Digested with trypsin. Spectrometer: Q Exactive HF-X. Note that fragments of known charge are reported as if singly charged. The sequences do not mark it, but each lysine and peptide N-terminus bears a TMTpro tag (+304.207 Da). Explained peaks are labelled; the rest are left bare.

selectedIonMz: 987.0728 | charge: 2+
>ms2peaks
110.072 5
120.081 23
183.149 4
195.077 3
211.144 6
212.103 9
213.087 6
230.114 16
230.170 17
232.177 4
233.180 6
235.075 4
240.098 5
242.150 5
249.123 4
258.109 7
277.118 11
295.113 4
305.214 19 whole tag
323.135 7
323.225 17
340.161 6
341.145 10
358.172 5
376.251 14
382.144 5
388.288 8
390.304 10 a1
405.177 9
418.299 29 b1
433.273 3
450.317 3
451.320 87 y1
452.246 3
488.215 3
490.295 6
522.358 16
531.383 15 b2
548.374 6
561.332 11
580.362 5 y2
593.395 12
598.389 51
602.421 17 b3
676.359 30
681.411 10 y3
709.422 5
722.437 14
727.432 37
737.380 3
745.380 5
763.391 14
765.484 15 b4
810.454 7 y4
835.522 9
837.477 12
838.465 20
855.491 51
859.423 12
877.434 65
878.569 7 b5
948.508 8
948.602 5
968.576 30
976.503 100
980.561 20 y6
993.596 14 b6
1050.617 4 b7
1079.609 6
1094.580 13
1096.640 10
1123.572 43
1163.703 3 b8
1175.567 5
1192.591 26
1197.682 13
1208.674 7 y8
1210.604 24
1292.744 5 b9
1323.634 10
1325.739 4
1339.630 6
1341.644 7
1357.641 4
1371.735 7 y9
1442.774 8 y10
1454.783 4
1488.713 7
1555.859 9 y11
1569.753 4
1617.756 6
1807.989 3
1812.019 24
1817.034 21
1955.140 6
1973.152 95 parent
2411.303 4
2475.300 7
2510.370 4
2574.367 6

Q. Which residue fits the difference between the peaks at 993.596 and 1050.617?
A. Gap 57.021: glycine (G), residue mass 57.021.

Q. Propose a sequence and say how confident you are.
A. ILAYIDGLETEK - 0.99

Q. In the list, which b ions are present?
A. b1, b2, b3, b4, b5, b6, b7, b8 and b9.

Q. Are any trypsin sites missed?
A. No, none.

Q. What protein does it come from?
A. N-terminal kinase-like protein (SCYL1, Q96KG9), residues 76 to 87.